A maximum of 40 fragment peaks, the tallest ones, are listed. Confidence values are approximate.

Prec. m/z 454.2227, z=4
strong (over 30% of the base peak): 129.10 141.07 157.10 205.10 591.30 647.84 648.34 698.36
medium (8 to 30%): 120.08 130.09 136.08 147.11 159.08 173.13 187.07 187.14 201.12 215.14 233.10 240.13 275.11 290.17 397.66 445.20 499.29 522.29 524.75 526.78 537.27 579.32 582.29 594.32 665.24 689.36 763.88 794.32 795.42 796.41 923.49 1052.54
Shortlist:
1. ADTMTLEEKSEFKQ(deam)R, 99%
Modified residues: deamidation on Q14
Molecular formula: C76H124N20O29S
Calculated monoisotopic mass: 1812.8564 Da
Precursor mass error: +2.9 ppm
Protein match: Neuronal-specific septin-3 (SEPTIN3, Q9UH03)
Residues: 209-223
Organism: Homo sapiens
Precursor neutral mass: 1812.862 Da
Peaks accounted for: 120.08 is F immonium | 159.08 is a2 | 187.07 is b2 | 187.14 is int TL-CO | 205.10 is int TM-CO | 215.14 is int TL | 233.10 is int TM | 290.17 is y4^2 | 526.78 is y8^2 | 582.29 is y9-H2O^2 | 591.30 is y9^2 | 647.84 is y10^2 | 648.34 is y10^2+i | 689.36 is y11-H2O^2 | 698.36 is y11^2 | 763.88 is y12^2 | 923.49 is y7 | 1052.54 is y8

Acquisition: Sample: Homo sapiens. Digestion protease: trypsin. Fragmentation = HCD.